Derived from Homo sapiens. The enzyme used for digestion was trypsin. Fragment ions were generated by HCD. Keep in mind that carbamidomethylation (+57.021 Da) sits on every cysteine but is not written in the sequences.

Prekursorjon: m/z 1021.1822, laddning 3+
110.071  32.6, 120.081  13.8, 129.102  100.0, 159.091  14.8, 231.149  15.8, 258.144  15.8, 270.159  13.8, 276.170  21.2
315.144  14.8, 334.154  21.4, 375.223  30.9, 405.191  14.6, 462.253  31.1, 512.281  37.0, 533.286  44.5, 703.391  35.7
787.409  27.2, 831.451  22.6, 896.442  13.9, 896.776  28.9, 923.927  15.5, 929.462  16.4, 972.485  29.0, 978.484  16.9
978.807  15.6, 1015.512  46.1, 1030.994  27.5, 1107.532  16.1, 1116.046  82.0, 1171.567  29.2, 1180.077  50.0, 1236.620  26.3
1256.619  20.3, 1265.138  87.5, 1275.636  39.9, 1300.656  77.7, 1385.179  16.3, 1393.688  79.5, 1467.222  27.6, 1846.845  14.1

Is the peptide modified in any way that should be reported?
No.

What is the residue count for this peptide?
Length: 25 residues.

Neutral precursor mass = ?
3060.525 Da [(m/z − 1.00728) × 3].

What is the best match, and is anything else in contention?
1. KFWAGLQGLTIYFYNSNRDFQHVEK	near certain, 99%

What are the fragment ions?
110.071 -> H immonium | 120.081 -> F immonium | 129.102 -> y1-H2O | 159.091 -> W immonium | 258.144 -> y2-H2O | 276.170 -> b2 | 315.144 -> int. WAG | 334.154 -> int. FW | 375.223 -> y3 | 405.191 -> int. FWA | 462.253 -> b3 | 512.281 -> y4 | 533.286 -> b4 | 703.391 -> b6 | 787.409 -> y6 | 831.451 -> b7 | 923.927 -> y14²⁺ | 929.462 -> y23³⁺ | 978.484 -> y24³⁺ | 1015.512 -> precursor-NH3³⁺ | 1030.994 -> y16²⁺ | 1107.532 -> y18-NH3²⁺ | 1116.046 -> y18²⁺ | 1171.567 -> y19-NH3²⁺ | 1180.077 -> y19²⁺ | 1236.620 -> y20²⁺ | 1256.619 -> y21-NH3²⁺ | 1265.138 -> y21²⁺ | 1275.636 -> b21²⁺ | 1300.656 -> y22²⁺ | 1385.179 -> b23-NH3²⁺ | 1393.688 -> b23²⁺ | 1467.222 -> y24²⁺ | 1846.845 -> y14